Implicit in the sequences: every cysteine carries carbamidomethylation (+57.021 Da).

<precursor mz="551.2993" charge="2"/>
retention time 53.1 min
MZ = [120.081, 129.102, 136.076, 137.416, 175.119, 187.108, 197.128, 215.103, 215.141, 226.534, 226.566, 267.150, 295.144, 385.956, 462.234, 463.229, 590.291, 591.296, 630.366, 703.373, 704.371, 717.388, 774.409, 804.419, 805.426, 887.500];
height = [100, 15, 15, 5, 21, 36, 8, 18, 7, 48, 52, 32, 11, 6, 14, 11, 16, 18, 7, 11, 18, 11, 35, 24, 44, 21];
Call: DVLGSDVGAIR - 99%
Mods: none
Chemical formula: C46H80N14O17
Theoretical neutral mass: 1100.5826 Da
Error: +1.3 ppm
Bond coverage: 5 of 10
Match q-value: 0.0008
Precursor neutral mass: 1100.584 Da
Order not shown by the fragments: D1-V2, D6-I10
Assignments:
- 175.119: y1+ +R
- 630.366: y6+
- 717.388: y7+ +S
- 774.409: y8+ +G
- 887.500: y9+ +L
- 215.103: b2+ +DV
- 187.108: a2+
Further peaks fit a co-eluting peptide: FFTLQATDR (2+), giving b2+ 295.144, y4+ 462.234, y5+ 590.291, y6+ 703.373, y7+ 804.419

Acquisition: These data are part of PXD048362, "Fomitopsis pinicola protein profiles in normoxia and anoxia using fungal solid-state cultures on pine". Organism: Fomitopsis pinicola. Proteolysis: trypsin. The instrument used was Orbitrap Exploris 480.